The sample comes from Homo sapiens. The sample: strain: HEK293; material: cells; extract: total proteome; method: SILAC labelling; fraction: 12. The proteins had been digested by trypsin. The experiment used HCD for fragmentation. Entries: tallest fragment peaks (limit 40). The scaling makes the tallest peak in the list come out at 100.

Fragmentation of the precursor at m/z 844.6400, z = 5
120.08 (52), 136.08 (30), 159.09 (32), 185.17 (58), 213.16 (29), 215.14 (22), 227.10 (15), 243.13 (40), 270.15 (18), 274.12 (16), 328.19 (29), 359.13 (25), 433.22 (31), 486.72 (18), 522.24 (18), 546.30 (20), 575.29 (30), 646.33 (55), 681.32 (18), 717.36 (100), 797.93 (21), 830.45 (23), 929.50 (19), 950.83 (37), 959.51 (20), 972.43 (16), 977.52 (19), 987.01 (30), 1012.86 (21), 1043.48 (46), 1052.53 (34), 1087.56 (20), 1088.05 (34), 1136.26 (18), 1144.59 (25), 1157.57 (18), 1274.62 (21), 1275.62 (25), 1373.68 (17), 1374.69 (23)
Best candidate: VLDWGLQEQLWPHMEALRPRPSVYIPEFIAANQSAR isolated at M+1 80%
Annotation: 120.08 = F immonium, 136.08 = Y immonium, 159.09 = W immonium, 185.17 = a2, 213.16 = b2, 227.10 = internal PE, 328.19 = b3, 359.13 = internal DWG, 575.29 = y5, 646.33 = y6, 717.36 = y7, 830.45 = y8, 950.83 = y25 3+, 959.51 = y9-H2O, 977.52 = y9, 1012.86 = y26 3+, 1136.26 = y29 3+